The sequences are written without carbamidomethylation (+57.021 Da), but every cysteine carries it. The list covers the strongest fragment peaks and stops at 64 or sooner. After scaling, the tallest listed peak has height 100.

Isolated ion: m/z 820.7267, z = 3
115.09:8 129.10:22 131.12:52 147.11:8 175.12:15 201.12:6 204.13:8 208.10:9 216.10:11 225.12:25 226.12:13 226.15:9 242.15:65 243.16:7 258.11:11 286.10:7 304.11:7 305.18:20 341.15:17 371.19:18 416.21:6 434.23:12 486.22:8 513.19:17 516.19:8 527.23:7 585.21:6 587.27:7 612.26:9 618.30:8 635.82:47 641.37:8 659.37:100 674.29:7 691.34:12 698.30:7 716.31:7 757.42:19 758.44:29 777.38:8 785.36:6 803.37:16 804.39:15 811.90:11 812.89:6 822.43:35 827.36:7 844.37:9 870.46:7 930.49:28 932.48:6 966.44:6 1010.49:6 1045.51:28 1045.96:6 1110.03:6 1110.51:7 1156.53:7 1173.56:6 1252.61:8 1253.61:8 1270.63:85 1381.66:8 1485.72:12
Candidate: LQETSDTSLSQPQN(+0.98)GDVPKETGK - 95%
PTMs: deamidation on N14; Monoisotopic mass: 2459.1664 Da; Precursor mass error: -3.3 ppm; Intensity explained: 67%; Bonds covered: 13 of 22; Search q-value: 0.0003; Protein match: ATP-dependent RNA helicase DDX18 (Ddx18, Q8K363); Organism: Mus musculus
Marked peaks:
| m/z | ion |
|---|---|
| 147.11 | y1+ |
| 204.13 | y2+ |
| 305.18 | y3+ |
| 434.23 | y4+ |
| 659.37 | y6+ |
| 758.44 | y7+ |
| 930.49 | y9+ |
| 1045.51 | y10+ |
| 1270.63 | y12+ |
| 635.82 | y12++ |
| 1485.72 | y14+ |
| 1110.03 | y21++ |
| 242.15 | b2+ |
| 371.19 | b3+ |
| 674.29 | b6+ |
| 129.10 | y1-H2O+ |
| 416.21 | y4-H2O+ |
| 641.37 | y6-H2O+ |
| 1252.61 | y12-H2O+ |
| 1253.61 | y12-NH3+ |
| 1381.66 | y13-NH3+ |
| 691.34 | y13-NH3++ |
| 225.12 | b2-NH3+ |
| 844.37 | b8-H2O+ |
| 201.12 | int. SL |
| 216.10 | int. SQ |
| 226.12 | int. QP |
| 226.15 | int. PK |
| 258.11 | int. QE |
| 286.10 | int. TSD-H2O |
| 304.11 | int. TSD |
| 341.15 | int. PQN(+0.98) |
| 513.19 | int. PQN(+0.98)GD |

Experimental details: Sample species: Mus musculus. The digest was prepared with trypsin. Mass spectrometer Orbitrap Exploris 480, fragmentation HCD.